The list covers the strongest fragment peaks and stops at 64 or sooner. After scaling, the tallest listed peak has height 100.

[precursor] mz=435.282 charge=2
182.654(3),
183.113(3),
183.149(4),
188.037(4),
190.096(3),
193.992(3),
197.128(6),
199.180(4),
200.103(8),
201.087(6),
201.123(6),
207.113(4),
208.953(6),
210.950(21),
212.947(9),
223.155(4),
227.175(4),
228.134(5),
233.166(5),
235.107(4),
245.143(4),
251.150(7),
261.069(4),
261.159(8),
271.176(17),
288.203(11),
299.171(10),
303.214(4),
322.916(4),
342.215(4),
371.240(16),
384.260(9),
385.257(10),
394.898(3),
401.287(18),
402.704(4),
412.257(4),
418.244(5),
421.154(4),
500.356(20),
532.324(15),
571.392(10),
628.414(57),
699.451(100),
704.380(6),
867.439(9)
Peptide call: GIAGAVLLR (prob. 0.99)
Theoretical neutral mass: 868.5494 Da
Share of listed intensity explained: 58%
Bonds covered: 6 of 8
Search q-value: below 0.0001
Protein's organism: Chlorobaculum tepidum
Interpreted peaks:
* 699.451 = y7
* 628.414 = y6
* 500.356 = y4
* 401.287 = y3
* 271.176 = y2-17
* 288.203 = y2
* 571.392 = y5
* 299.171 = b4
* 384.260 = y3-17
* 200.103 = int. AGA
* 228.134 = int. GAV
* 199.180 = int. LL-28
* 227.175 = int. LL

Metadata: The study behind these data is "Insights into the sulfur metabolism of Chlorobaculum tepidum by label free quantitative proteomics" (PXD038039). The sample material stems from Chlorobaculum tepidum TLS. Experimental condition: material: whole cell lysate; time: 40 hours post incubation. The protease here was trypsin. For these spectra the fragmentation method was HCD.